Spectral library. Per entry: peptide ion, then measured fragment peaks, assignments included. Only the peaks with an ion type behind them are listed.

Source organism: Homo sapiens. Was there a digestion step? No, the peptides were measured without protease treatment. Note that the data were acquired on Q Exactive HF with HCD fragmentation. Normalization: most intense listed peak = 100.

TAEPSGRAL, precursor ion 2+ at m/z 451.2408
70.066 21 imm P
74.061 9 a1
84.045 6 imm E-H2O
86.097 19 imm L/I
102.055 13 imm E
132.102 4 y1
145.097 62 a2
173.092 84 b2
201.088 8 internal AE
252.151 5 y5^2
300.677 34 y6^2
302.135 11 b3
398.215 4 internal PSGR
416.262 9 y4
503.295 23 y5
600.347 100 y6
711.381 6 y7-H2O
729.389 10 y7
Confidence in the match: 0.99

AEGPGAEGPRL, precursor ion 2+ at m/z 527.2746
84.046 22 imm E-H2O
86.098 59 imm L/I
102.056 32 imm E
127.088 48 internal GP-CO
132.103 12 y1
155.083 63 internal GP
173.094 100 a2
201.089 56 b2
212.104 24 internal GPG
226.120 11 internal PGA
258.109 15 b3
283.143 16 internal GPGA
385.257 16 y3
394.172 14 b5-H2O
398.722 58 y8^2
427.233 28 y9^2
442.280 65 y4
571.323 73 y5
642.362 28 y6
699.383 71 y7
796.436 21 y8
853.461 57 y9
Confidence in the match: 0.99